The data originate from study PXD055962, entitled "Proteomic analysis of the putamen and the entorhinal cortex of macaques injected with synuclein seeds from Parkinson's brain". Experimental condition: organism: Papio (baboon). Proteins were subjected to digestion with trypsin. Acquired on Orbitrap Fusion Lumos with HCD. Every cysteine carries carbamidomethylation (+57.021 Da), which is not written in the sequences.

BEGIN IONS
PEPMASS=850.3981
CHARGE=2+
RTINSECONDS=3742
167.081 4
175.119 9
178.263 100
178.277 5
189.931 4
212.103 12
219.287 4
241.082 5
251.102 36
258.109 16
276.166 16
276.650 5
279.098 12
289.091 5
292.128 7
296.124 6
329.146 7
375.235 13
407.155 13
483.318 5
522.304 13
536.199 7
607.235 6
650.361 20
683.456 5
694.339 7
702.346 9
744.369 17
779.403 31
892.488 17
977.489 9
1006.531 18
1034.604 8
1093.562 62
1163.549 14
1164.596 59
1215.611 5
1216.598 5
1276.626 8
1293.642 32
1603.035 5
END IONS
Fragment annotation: 175.119 (y1), 251.102 (a2), 258.109 (internal QE), 276.166 (y2), 279.098 (b2), 292.128 (internal YQ), 329.146 (internal QEA), 375.235 (y3), 407.155 (b3), 522.304 (y4), 536.199 (b4), 607.235 (b5), 650.361 (y5), 702.346 (y12-H2O++), 779.403 (y6), 892.488 (y7), 1006.531 (y8), 1093.562 (y9), 1164.596 (y10), 1276.626 (y11-NH3), 1293.642 (y11)
ID: DYQEASNLEQFVTR
Confidence: 99%
Other candidates: none
Modified residues: none; Formula: C73H110N20O27; Precursor mass error: -1.9 ppm; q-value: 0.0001; Source protein: N-terminal EF-hand calcium-binding protein 1 (NECAB1, A0A096N1L9); Protein positions: 120-133